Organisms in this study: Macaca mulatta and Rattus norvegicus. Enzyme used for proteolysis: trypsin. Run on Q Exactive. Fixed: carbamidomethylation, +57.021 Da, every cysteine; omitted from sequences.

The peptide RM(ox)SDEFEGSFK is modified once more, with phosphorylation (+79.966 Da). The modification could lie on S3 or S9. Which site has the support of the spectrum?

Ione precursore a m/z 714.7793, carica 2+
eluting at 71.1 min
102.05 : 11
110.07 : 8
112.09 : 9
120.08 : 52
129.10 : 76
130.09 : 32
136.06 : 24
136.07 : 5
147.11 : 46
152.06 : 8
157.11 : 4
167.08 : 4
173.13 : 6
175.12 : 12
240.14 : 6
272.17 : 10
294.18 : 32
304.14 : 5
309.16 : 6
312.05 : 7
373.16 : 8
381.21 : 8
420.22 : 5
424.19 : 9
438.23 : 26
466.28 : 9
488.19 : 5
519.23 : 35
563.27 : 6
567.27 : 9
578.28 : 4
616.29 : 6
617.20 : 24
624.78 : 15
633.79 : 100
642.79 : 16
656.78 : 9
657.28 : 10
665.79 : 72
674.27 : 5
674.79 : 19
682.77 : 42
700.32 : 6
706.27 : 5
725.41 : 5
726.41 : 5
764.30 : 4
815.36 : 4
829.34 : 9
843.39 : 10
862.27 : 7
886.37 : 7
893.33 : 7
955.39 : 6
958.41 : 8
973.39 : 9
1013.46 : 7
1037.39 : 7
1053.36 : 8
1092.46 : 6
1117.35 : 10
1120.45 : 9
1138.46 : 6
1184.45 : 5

It is S3, and not S9, that fits y(4) at 438.23, y(5) at 567.27 and y(7) at 843.39. Site = S3; peptide = RM(ox)S(ph)DEFEGSFK.

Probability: 99%
Interpreted peaks:
| m/z | ion |
|---|---|
| 102.05 | E immonium |
| 112.09 | R-NH3 immonium |
| 120.08 | F immonium |
| 129.10 | y(1)-H2O |
| 130.09 | y(1)-NH3 |
| 147.11 | y(1) |
| 240.14 | b(2)-CH4SO |
| 294.18 | y(2) |
| 304.14 | b(2) |
| 373.16 | b(3)-H3PO4 |
| 381.21 | y(3) |
| 420.22 | y(4)-H2O |
| 438.23 | y(4) |
| 488.19 | b(4)-H3PO4 |
| 567.27 | y(5) |
| 665.79 | parent-H3PO4^2 |
| 682.77 | parent-CH4SO^2 |
| 764.30 | b(6)-H3PO4 |
| 843.39 | y(7) |
| 862.27 | b(6) |
| 893.33 | b(7)-H3PO4 |
| 958.41 | y(8) |
| 1037.39 | b(9)-H3PO4 |
| 1117.35 | b(9)-H2O |
| 1184.45 | b(10)-H3PO4 |